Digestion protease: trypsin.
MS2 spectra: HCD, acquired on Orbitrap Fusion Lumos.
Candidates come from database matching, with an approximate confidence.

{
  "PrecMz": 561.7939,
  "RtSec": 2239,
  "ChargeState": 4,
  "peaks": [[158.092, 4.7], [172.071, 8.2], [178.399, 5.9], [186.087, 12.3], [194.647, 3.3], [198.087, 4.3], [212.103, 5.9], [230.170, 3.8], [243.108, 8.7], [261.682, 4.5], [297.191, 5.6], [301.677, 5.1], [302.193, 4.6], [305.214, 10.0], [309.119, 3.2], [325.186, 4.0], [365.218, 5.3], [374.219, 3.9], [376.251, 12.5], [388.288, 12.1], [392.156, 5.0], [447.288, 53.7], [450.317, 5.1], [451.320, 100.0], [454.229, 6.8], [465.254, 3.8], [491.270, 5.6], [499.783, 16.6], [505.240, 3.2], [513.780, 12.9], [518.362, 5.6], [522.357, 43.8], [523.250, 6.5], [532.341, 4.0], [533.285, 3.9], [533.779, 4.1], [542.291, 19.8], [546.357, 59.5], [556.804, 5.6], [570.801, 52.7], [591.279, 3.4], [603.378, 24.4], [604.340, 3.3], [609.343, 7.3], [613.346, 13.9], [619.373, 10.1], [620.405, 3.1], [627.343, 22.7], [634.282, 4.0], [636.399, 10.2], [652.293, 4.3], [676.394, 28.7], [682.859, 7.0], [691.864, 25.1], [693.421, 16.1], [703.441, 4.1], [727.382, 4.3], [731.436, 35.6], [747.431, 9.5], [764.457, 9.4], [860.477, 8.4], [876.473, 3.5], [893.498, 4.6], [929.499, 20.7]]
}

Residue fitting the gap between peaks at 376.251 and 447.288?
The observed gap, 71.037, agrees with the residue mass of alanine (A), 71.037.

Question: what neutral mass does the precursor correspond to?
In daltons, 2243.146, from (m/z − 1.00728) × 4.

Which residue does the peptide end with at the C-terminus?
Lysine, written K.

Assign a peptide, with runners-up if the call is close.
[+304.2071]-AAVGQES[+79.9663]PGGLEAGNAK[+304.2071] - secure

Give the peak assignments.
y1 451.32
y2 522.36
y2^2 261.68
y3 636.40
y4 693.42
y5 764.46
y6 893.50
y10^2 609.34
b1 376.25
b2 447.29
b3 546.36
b4 603.38
b5 731.44
b6 860.48
y3-NH3 619.37
y4-NH3 676.39
y5-NH3 747.43
y5-NH3^2 374.22
y6-NH3 876.47
b7-H3PO4 929.50
a3 518.36
a5 703.44
int(GQ-CO) 158.09
int(GN) 172.07
int(GQ) 186.09
int(PGG) 212.10
int(AGN) 243.11
int(PGGL) 325.19
int(PGGLE) 454.23
intact tag 305.21

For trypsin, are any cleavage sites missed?
No.